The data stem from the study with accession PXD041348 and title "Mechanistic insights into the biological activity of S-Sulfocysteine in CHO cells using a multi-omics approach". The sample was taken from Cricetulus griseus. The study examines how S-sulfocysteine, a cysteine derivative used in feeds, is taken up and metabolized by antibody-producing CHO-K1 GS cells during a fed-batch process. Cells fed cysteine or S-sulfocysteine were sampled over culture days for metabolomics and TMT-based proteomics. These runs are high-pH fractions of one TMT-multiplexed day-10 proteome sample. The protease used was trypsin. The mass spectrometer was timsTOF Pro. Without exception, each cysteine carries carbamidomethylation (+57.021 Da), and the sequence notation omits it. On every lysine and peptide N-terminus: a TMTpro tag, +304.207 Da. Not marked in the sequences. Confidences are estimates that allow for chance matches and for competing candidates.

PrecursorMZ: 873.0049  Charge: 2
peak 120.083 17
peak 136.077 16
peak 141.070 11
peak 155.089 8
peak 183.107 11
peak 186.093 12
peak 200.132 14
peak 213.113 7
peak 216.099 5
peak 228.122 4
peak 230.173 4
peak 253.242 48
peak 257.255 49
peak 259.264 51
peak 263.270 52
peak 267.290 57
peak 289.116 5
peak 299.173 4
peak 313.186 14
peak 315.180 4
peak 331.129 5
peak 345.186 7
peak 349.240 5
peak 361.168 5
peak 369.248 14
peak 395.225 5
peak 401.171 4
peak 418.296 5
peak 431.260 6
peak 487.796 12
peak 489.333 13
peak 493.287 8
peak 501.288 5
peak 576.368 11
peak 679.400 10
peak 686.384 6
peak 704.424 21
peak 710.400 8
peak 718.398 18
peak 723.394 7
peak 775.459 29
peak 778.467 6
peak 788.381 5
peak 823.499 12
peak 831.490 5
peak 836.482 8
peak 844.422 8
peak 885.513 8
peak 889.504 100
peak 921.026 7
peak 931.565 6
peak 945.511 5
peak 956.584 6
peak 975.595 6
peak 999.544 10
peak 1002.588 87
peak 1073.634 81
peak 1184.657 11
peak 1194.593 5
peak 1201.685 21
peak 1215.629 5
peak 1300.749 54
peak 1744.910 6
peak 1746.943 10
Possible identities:
1. LASQANIAQVLAEL (99%)
Chemical formula: C71[13C]7H134N18[15N]2O24 | Monoisotopic mass: 1744.0055 Da | Precursor error: -5.9 ppm | Matched intensity: 43% | Bond coverage: 10 of 13 | Precursor neutral mass: 1743.995 Da | Cleavage: one end was not made by the enzyme
Matched peaks: b6 at 889.504, b7 at 1002.588, b8 at 1073.634, b10 at 1300.749, b5 at 775.459, b4 at 704.424, b9 at 1201.685, int(IAQ) at 313.186, b2 at 489.333, b3 at 576.368, b9-NH3 at 1184.657, b1 at 418.296, int(SQ) at 216.099, int(ANI) at 299.173